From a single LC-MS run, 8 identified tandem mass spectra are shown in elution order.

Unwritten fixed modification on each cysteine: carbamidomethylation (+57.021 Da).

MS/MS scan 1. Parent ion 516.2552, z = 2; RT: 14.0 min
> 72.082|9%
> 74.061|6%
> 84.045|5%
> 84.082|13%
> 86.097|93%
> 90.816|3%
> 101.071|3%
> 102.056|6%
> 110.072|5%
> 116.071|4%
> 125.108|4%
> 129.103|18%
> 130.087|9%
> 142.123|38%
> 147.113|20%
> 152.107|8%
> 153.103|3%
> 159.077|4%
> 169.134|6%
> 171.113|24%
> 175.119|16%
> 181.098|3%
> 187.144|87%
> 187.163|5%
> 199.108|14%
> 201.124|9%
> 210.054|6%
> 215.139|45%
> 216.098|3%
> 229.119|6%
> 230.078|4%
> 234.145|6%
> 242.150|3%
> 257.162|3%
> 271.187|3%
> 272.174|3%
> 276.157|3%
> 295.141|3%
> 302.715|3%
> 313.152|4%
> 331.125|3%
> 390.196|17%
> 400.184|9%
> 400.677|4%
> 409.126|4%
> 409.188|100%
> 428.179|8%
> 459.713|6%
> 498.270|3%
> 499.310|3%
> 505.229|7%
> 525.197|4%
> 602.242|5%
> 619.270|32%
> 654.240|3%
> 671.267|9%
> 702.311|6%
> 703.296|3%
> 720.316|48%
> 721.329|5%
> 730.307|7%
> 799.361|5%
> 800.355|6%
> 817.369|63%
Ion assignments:
y1: 147.113
y2: 276.157
y3: 390.196
y4: 505.229
y5: 619.270
y6: 720.316
y7: 817.369
y7++: 409.188
y8++: 459.713
b2: 215.139
y1-H2O: 129.103
y1-NH3: 130.087
y5-NH3: 602.242
y6-H2O: 702.311
y6-NH3: 703.296
y7-H2O: 799.361
y7-H2O++: 400.184
y7-NH3++: 400.677
a2: 187.144
int(TP-CO): 171.113
int(TP-H2O): 181.098
int(TP): 199.108
int(TN): 216.098
int(ND): 230.078
int(PTN-H2O): 295.141
int(PTN): 313.152
int(TND): 331.125
int(PTND): 428.179
int(PTNDNE): 671.267
Imm-T: 74.061
Imm-E-H2O: 84.045
Imm-K-NH3: 84.082
Imm-L/I: 86.097
Imm-E: 102.056
Candidate: ITPTNDNEK, very strong, 99%
Precursor error: +2.7 ppm
Share of listed intensity explained: 79%
Source protein: TPR_REGION domain-containing protein (rmd-2, Q8MQB5)
Taxon: Caenorhabditis elegans
Observed mass: 1030.496 Da
Order not shown by the fragments: none

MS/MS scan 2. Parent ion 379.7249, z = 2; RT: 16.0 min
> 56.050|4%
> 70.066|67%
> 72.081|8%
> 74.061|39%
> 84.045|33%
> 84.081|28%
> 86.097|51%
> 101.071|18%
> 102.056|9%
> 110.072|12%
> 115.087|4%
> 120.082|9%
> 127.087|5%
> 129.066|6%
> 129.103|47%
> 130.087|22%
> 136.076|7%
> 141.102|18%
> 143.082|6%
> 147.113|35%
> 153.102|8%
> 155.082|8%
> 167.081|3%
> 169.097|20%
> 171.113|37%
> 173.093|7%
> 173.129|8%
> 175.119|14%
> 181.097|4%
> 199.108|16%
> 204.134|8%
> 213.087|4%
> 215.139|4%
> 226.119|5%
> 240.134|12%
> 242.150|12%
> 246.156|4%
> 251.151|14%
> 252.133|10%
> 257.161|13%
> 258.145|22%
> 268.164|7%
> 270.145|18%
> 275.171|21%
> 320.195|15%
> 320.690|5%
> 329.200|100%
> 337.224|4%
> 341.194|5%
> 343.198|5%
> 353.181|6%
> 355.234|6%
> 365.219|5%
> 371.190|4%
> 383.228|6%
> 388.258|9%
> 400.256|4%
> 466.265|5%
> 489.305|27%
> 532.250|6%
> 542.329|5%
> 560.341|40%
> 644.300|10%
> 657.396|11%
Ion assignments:
y1: 147.113
y2: 275.171
y3: 388.258
y4: 489.305
y5: 560.341
y6: 657.396
y6++: 329.200
b2: 199.108
b3: 270.145
b4: 371.190
y1-H2O: 129.103
y1-NH3: 130.087
y2-H2O: 257.161
y2-NH3: 258.145
y5-H2O: 542.329
y6-H2O++: 320.195
y6-NH3++: 320.690
b2-H2O: 181.097
b3-H2O: 252.133
b4-H2O: 353.181
b5-H2O: 466.265
a1: 74.061
a2: 171.113
a3: 242.150
a4: 343.198
int(PA-CO): 141.102
int(AT-H2O): 155.082
int(PA): 169.097
int(AT): 173.093
int(TI): 215.139
int(PATI): 383.228
Imm-P: 70.066
Imm-Q-NH3: 84.045
Imm-K-NH3: 84.081
Imm-L/I: 86.097
Imm-Q: 101.071
Candidate: TPATIQK, very strong, 99%
Precursor error: +2.4 ppm
Share of listed intensity explained: 80%
Source protein: Probable clathrin heavy chain 1 (chc-1, P34574)
Taxon: Caenorhabditis elegans
Observed mass: 757.435 Da
Order not shown by the fragments: none

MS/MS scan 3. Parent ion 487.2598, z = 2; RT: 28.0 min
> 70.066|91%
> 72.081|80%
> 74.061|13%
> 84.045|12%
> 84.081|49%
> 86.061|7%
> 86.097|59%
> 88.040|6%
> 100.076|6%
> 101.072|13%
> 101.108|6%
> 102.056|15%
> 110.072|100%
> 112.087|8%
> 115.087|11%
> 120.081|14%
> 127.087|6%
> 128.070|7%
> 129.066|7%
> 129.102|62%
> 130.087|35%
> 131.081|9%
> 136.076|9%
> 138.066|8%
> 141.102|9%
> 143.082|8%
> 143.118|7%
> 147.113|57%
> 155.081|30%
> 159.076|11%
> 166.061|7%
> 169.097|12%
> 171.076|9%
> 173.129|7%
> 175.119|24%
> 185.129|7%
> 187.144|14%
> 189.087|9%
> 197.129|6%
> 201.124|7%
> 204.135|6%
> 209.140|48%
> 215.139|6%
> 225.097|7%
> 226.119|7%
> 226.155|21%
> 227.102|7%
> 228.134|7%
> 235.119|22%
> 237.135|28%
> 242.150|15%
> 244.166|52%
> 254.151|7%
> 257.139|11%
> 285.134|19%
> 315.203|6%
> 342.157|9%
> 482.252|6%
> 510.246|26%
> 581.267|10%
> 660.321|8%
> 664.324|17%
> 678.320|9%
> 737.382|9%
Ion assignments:
y1: 147.113
y2: 244.166
y3: 315.203
y7: 737.382
b2: 237.135
y1-H2O: 129.102
y1-NH3: 130.087
y2-H2O: 226.155
a2: 209.140
int(SA-CO): 131.081
int(AP-CO): 141.102
int(SA): 159.076
int(AP): 169.097
int(ST-H2O): 171.076
int(ST): 189.087
Imm-P: 70.066
Imm-V: 72.081
Imm-T: 74.061
Imm-K-NH3: 84.081
Imm-K: 101.108
Imm-H: 110.072
Imm-F: 120.081
Candidate: HVSTFSAPK, very strong, 99%
Precursor error: +2.2 ppm
Share of listed intensity explained: 60%
Source protein: Eukaryotic translation initiation factor 2A (eif-2A, Q19052)
Taxon: Caenorhabditis elegans
Observed mass: 972.505 Da
Order not shown by the fragments: H1-V2, S3-S6

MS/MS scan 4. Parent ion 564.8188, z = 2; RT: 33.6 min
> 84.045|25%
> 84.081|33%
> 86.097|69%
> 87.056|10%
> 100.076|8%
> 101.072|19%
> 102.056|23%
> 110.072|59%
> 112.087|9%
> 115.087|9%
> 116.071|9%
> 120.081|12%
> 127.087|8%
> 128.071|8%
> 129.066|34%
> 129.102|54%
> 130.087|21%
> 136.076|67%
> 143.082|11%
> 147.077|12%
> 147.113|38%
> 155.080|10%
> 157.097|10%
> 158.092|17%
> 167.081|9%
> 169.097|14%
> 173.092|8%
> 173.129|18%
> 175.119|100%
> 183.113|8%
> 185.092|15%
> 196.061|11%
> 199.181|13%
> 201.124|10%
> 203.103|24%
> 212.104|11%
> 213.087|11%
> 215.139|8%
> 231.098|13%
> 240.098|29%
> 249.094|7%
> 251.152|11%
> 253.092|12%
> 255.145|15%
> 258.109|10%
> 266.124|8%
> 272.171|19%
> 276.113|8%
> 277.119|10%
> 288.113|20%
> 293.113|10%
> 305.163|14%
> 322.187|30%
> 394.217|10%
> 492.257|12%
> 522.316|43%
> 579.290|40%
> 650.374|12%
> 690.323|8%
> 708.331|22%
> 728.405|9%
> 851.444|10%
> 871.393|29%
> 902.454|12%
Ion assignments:
y1: 175.119
y4: 522.316
y5: 650.374
y6++: 394.217
y7: 902.454
y1-NH3: 158.092
a2: 199.181
Imm-Q-NH3: 84.045
Imm-L/I: 86.097
Imm-Q: 101.072
Imm-H: 110.072
Imm-R-NH3: 112.087
Candidate: LLDHQPLHR, very strong, 98%
Precursor error: +2.7 ppm
Share of listed intensity explained: 31%
Source protein: Kinesin-like protein (zen-4, Q8MQ03)
Taxon: Caenorhabditis elegans
Observed mass: 1127.623 Da
Order not shown by the fragments: P6-H8

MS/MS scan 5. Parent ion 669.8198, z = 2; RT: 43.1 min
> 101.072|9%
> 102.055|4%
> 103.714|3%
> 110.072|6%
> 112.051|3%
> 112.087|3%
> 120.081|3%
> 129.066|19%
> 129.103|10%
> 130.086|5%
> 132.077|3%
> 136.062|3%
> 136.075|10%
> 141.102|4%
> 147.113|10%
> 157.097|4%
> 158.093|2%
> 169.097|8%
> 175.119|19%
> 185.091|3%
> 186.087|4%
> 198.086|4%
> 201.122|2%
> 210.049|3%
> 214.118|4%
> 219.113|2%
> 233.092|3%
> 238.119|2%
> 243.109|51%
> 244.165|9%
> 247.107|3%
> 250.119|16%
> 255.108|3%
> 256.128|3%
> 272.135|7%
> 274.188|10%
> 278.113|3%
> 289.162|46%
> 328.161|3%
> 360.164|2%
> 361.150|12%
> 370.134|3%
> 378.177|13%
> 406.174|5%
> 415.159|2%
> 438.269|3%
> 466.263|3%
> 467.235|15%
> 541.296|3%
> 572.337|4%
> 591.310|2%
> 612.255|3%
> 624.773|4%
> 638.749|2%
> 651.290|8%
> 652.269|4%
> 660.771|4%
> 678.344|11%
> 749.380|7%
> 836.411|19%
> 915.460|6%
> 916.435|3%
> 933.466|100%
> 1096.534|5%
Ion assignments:
y1: 175.119
y2: 274.188
y5: 591.310
y6: 678.344
y7: 749.380
y8: 836.411
y9: 933.466
y9++: 467.235
y10: 1096.534
b2: 129.066
b3: 243.109
b4: 406.174
y1-NH3: 158.093
y9-H2O: 915.460
y9-NH3: 916.435
a2: 101.072
a4: 378.177
int(PS-CO): 157.097
int(PS): 185.091
int(AN): 186.087
int(PSA-H2O): 238.119
int(NY-CO): 250.119
int(PSA): 256.128
int(NY): 278.113
Imm-E: 102.055
Imm-R-NH3: 112.087
Imm-Y: 136.075
Candidate: GANYPSASTSEVR, very strong, 99%
Precursor error: +2.9 ppm
Share of listed intensity explained: 63%
Source protein: beta-N-acetylhexosaminidase (hex-2, G5EFL1)
Taxon: Caenorhabditis elegans
Observed mass: 1337.625 Da
Order not shown by the fragments: G1-A2, T9-E11

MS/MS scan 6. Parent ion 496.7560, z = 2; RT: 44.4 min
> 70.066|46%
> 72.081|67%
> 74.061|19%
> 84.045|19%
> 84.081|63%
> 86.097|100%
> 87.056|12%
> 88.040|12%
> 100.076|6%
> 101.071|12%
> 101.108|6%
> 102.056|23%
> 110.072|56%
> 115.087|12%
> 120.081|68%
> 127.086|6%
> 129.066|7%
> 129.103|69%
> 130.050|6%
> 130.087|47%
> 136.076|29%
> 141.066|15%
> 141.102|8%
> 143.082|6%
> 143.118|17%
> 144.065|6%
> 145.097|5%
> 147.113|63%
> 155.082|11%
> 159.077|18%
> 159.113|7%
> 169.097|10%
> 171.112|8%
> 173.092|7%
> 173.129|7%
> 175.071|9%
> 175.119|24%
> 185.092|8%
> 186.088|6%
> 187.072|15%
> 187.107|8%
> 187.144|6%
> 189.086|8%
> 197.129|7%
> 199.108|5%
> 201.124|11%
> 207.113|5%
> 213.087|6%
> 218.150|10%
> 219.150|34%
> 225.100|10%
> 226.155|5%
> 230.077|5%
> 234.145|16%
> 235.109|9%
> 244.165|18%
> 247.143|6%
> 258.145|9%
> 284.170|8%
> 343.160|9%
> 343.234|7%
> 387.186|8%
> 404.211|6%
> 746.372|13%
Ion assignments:
y1: 147.113
y3: 404.211
y6: 746.372
b2: 247.143
y1-H2O: 129.103
y1-NH3: 130.087
y2-H2O: 258.145
y3-NH3: 387.186
a2: 219.150
int(NDI): 343.160
Imm-V: 72.081
Imm-E-H2O: 84.045
Imm-K-NH3: 84.081
Imm-L/I: 86.097
Imm-N: 87.056
Imm-D: 88.040
Imm-Q: 101.071
Imm-K: 101.108
Imm-E: 102.056
Imm-F: 120.081
Candidate: VFNDIQEK, strong, 85%
Precursor error: -0.0 ppm
Share of listed intensity explained: 55%
Source protein: Putative acid phosphatase 1 (acp-1, Q23534)
Taxon: Caenorhabditis elegans
Observed mass: 991.497 Da
Order not shown by the fragments: V1-F2, N3-I5, Q6-E7

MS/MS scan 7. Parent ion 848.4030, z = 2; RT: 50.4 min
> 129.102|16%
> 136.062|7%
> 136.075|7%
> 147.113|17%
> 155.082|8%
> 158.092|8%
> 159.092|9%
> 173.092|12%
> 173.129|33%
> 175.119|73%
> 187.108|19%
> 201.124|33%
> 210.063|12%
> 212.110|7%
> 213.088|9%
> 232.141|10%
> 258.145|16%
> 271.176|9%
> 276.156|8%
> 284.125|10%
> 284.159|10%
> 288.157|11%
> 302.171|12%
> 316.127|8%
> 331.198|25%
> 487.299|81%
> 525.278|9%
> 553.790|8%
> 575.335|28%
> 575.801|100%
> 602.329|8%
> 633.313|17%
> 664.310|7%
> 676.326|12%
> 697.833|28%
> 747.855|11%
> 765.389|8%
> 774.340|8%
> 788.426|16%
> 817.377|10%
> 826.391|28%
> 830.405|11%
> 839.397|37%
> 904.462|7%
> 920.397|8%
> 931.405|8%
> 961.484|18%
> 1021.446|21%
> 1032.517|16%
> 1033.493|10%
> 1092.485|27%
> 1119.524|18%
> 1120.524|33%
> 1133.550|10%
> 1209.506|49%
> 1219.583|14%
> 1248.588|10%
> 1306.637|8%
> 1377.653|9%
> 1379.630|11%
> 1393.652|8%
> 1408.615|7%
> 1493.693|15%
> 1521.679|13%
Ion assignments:
y1: 175.119
y4: 487.299
y5: 602.329
y6: 765.389
y9++: 525.278
y10++: 575.801
y11++: 633.313
y12++: 697.833
b2: 173.092
b9: 931.405
b11: 1209.506
b14: 1521.679
y1-NH3: 158.092
y2-NH3: 271.176
y7-NH3: 904.462
y8-NH3: 961.484
y9-NH3: 1032.517
y11-NH3: 1248.588
y12-NH3: 1377.653
b2-H2O: 155.082
b3-H2O: 284.125
a14: 1493.693
prec-H2O++: 839.397
Imm-Y: 136.075
Candidate: ATEEDTAGRYDQALR, very strong, 99%
Precursor error: +3.2 ppm
Share of listed intensity explained: 49%
Source protein: vesicle-fusing ATPase (vps-4, Q9BL83)
Taxon: Caenorhabditis elegans
Observed mass: 1694.791 Da
Order not shown by the fragments: A1-T2, A7-R9, Q12-L14

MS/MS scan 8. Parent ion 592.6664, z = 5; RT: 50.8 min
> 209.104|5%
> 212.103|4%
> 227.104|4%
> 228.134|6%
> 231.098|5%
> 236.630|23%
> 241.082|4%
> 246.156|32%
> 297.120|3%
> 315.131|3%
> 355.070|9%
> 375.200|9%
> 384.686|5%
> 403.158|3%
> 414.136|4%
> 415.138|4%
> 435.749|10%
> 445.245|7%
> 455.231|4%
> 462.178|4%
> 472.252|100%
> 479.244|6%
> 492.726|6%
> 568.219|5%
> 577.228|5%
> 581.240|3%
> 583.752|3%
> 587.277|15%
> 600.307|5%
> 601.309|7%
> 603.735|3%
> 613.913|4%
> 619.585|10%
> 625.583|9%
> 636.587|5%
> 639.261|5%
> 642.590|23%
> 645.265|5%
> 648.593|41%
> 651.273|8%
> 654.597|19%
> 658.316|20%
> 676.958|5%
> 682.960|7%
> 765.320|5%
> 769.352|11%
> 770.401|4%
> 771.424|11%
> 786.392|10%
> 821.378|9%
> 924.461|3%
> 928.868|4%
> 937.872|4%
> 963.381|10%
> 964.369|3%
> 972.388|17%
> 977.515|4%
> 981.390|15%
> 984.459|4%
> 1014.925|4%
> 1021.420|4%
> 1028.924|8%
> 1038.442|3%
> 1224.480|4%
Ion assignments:
y2: 246.156
y3: 375.200
y4: 472.252
y4++: 236.630
y5: 587.277
y6: 658.316
b8++: 462.178
b10++: 577.228
b11: 1224.480
b14++: 765.320
b17++: 937.872
b17+++: 625.583
b18++: 981.390
b18+++: 654.597
y4-NH3: 455.231
y7-NH3: 769.352
y7-H2O++: 384.686
b2-H2O: 241.082
b10-H2O++: 568.219
b11-H2O++: 603.735
b17-H2O++: 928.868
b18-H2O++: 972.388
b19-H2O++: 1028.924
a2: 231.098
int(AH): 209.104
int(PE): 227.104
int(VQ): 228.134
int(QAD): 315.131
int(PAHTED): 651.273
Candidate: EESHSSEHTEAPAHTEDSIVQADPEAR, strong, 90%
Precursor error: +3.1 ppm
Share of listed intensity explained: 59%
Source protein: 32 kDa GBP (lec-2, Q20684)
Taxon: Caenorhabditis elegans
Observed mass: 2958.296 Da
Order not shown by the fragments: E1-H8, T9-E10, P12-H14, T15-D17, I19-Q21, A26-R27

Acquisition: The study covers Caenorhabditis elegans and Homo sapiens. The protease here was trypsin. Fragment spectra were generated by HCD and measured on Q Exactive HF.